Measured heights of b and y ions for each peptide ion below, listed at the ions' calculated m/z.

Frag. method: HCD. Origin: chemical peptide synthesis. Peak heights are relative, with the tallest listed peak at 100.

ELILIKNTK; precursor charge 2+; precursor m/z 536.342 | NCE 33
147.113 12 y1
243.134 73 b2
248.160 8 y2
302.195 2 y5^2
356.218 27 b3
358.737 16 y6^2
362.203 39 y3
415.279 27 y7^2
469.302 13 b4
471.821 5 y8^2
490.298 62 y4
582.386 5 b5
603.382 76 y5
716.466 100 y6
829.551 53 y7
925.572 2 b8
942.635 1 y8

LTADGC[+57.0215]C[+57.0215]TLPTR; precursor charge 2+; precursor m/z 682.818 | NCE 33
175.119 13 y1
215.139 29 b2
276.167 5 y2
373.219 100 y3
401.203 4 b4
454.210 2 y7^2
458.225 1 b5
486.303 19 y4
540.234 2 y9^2
575.753 2 y10^2
587.351 24 y5
618.255 1 b6
626.276 1 y11^2
747.382 32 y6
907.412 13 y7
964.434 48 y8
1079.461 39 y9
1150.498 48 y10
1251.546 9 y11

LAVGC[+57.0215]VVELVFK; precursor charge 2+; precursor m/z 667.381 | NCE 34
147.113 22 y1
185.128 100 b2
284.197 8 b3
294.181 60 y2
341.218 2 b4
393.250 25 y3
497.276 7 y8^2
501.249 2 b5
506.334 21 y4
575.320 2 y10^2
600.317 5 b6
635.376 23 y5
734.445 45 y6
828.428 7 b8
833.513 24 y7
993.544 14 y8
1050.565 74 y9
1149.634 23 y10
1220.671 7 y11

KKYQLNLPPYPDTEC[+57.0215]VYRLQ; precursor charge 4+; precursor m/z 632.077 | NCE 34
129.102 33 b2^2
147.076 43 y1
257.197 3 b2
260.160 13 y2
339.700 3 y5^2
388.227 2 b6^2
416.262 23 y3
419.716 7 y6^2
444.769 11 b7^2
493.295 8 b8^2
541.821 9 b9^2
579.325 100 y4
623.353 26 b10^2
640.801 7 y10^2
661.403 6 b5
678.393 45 y5
729.393 11 b12^2
775.446 8 b6
779.917 4 b13^2
819.385 12 y13^2
838.424 68 y6
844.438 4 b14^2
888.530 22 b7
967.467 11 y7
985.583 4 b8
1068.514 7 y8
1183.541 2 y9
1245.699 11 b10
1280.594 4 y10

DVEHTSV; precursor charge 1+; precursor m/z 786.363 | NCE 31
215.103 14 b2
344.145 8 b3
443.225 54 y4
481.204 100 b4
572.267 12 y5
582.252 72 b5
669.284 22 b6

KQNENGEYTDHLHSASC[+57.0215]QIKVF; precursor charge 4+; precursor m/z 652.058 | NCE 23
166.086 100 y1
602.626 50 y15^3
700.633 100 b18^3
781.026 50 b20^3
800.353 50 b7
814.049 100 b21^3
821.904 100 y14^2
903.436 100 y15^2

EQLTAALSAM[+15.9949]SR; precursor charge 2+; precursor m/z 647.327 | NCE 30
175.119 25 y1
258.108 100 b2
262.151 3 y2
371.193 16 b3
409.186 6 y3
472.240 16 b4
480.223 23 y4
543.277 13 b5
567.255 66 y5
614.314 12 b6
680.340 76 y6
727.398 5 b7
751.377 77 y7
822.414 92 y8
923.461 90 y9
1036.546 14 y10

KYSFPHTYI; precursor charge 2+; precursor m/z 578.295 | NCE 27
132.102 8 y1
292.166 25 b2
295.165 67 y2
379.198 5 b3
380.692 43 b6^2
396.213 14 y3
431.216 90 b7^2
512.748 70 b8^2
526.266 29 b4
533.272 19 y4
623.319 11 b5
630.325 100 y5
760.378 52 b6
777.393 17 y6
861.425 51 b7
864.425 79 y7
1024.489 8 b8
1027.488 84 y8

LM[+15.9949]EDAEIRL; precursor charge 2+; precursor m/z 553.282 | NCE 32
132.102 3 y1
261.127 14 b2
288.203 8 y2
390.169 3 b3
401.287 20 y3
487.734 4 b8^2
496.740 10 y8^2
505.196 2 b4
530.330 10 y4
601.367 30 y5
716.394 32 y6
845.436 100 y7
974.461 1 b8
992.472 14 y8